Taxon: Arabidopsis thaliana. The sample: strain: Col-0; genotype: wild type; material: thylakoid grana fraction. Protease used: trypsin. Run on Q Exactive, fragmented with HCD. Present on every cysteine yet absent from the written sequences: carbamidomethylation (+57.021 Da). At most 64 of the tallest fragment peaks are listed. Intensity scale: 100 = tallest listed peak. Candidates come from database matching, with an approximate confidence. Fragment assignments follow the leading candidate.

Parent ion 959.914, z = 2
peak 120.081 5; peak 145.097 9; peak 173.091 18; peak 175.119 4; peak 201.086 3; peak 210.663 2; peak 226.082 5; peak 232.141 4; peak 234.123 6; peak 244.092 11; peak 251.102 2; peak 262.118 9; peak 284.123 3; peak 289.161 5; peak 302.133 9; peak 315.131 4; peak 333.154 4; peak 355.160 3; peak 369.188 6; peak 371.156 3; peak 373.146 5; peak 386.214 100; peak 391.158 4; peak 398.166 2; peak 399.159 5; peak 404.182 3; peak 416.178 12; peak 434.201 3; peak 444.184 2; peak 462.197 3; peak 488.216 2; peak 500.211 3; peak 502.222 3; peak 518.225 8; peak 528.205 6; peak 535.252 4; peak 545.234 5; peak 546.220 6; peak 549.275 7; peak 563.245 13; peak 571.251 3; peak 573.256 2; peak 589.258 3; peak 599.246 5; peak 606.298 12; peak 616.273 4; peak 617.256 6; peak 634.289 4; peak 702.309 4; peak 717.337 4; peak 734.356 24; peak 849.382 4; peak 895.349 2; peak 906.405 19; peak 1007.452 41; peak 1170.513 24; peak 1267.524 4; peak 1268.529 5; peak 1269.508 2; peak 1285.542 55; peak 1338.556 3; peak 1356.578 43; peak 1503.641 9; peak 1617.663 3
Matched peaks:
175.12  y1
232.14  y2
289.16  y3
386.21  y4
549.28  y5
606.30  y6
734.36  y7
849.38  y8
906.41  y9
1007.45  y10
1170.51  y11
1285.54  y12
1356.58  y13
1503.64  y14
173.09  b2
302.13  b3
416.18  b4
563.25  b5
369.19  y4-NH3
1267.52  y12-H2O
1338.56  y13-H2O
284.12  b3-H2O
398.17  b4-H2O
545.23  b5-H2O
546.22  b5-NH3
616.27  b6-H2O
617.26  b6-NH3
895.35  b8-NH3
145.10  a2
535.25  a5
201.09  internal AE
226.08  internal EN-H2O
234.12  internal NF-CO
244.09  internal EN
262.12  internal NF
315.13  internal AEN
333.15  internal NFA
391.16  internal ENF
462.20  internal AENF
120.08  F immonium
1268.53  y12-H2O+i
Peptide matches: {"TAENFAN(deam)YTGDQGYPGGR": "very high"}
Molecular formula: C82H115N23O31
Monoisotopic mass: 1917.8129 Da
Bond coverage: 16 of 17
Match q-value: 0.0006
Measured neutral mass: 1917.813 Da
Order not fixed by the main ion series: T1-A2